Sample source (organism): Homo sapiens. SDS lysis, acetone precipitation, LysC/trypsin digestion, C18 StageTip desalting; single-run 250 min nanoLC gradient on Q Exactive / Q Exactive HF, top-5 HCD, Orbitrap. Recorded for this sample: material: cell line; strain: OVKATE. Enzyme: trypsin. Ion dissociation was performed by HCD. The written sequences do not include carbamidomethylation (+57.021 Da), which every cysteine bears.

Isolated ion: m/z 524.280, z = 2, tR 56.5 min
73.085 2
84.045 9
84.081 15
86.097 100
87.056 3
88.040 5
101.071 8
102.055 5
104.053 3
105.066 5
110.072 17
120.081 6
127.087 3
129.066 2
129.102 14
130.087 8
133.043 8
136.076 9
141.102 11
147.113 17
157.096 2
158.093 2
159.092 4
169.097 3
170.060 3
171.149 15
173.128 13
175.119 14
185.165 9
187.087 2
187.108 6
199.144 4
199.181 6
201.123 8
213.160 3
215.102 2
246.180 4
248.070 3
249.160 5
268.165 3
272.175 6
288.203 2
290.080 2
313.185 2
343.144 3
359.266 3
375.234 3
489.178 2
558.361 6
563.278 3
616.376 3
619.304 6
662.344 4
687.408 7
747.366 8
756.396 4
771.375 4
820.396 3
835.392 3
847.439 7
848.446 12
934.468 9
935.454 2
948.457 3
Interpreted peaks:
147.113 → y(1)
246.180 → y(2)
359.266 → y(3)
558.361 → y(5)
687.408 → y(6)
847.439 → y(7)
934.468 → y(8)
201.123 → b(2)
129.102 → y(1)-H2O
130.087 → y(1)-NH3
343.144 → b(3)-H2O
173.128 → a(2)
313.185 → internal AQL
489.178 → internal CEAQ
84.045 → E-H2O immonium
84.081 → K-NH3 immonium
86.097 → L/I immonium
101.071 → Q immonium
102.055 → E immonium
133.043 → C(cam) immonium
Assignment: LSCEAQLVK (prob. 99%)
Modified residues: only the fixed ones
Elemental formula: C44H78N12O15S
Matched intensity: 53%
Organism: Homo sapiens